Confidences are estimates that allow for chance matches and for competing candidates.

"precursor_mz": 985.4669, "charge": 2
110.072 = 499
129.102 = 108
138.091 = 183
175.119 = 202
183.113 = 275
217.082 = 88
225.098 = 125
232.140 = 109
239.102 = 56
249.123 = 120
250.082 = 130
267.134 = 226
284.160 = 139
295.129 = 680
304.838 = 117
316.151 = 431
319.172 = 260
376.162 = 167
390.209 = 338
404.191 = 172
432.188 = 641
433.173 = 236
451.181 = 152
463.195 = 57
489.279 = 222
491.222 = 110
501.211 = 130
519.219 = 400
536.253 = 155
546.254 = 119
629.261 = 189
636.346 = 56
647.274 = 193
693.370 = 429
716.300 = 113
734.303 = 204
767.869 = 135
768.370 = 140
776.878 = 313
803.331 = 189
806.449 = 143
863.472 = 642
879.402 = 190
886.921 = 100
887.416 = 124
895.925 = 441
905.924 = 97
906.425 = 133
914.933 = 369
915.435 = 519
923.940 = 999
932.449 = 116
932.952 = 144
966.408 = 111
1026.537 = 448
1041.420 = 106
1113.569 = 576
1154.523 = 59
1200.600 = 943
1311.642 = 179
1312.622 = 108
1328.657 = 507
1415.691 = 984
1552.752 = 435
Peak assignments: y1 (175.119), y2 (232.140), y3 (319.172), y4 (390.209), y5 (489.279), y6 (636.346), y7 (693.370), y8 (806.449), y9 (863.472), y10 (1026.537), y11 (1113.569), y12 (1200.600), y13 (1328.657), y14 (1415.691), y15 (1552.752), y15 2+ (776.878), y13-NH3 (1311.642), y15-H2O 2+ (767.869), y15-NH3 2+ (768.370), b4-CH4SO (491.222), internal HS (225.098), immonium H (110.072)
Putative peptide: [Acetyl]-M[Oxidation]VEHSQSSYGLGFVASGR (confidence 0.90)
Mods: acetylation on the N-terminus and oxidation on M1
Chemical formula: C84H128N24O29S
Matched intensity: 46%
Cleavages seen: 15 of 17
Neutral mass: 1968.919 Da

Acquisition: Biological source: Homo sapiens. The sample: material: liver tissue; method: LC-MS/MS, Q Exactive HF. The proteins had been digested by trypsin. Acquired with HCD fragmentation.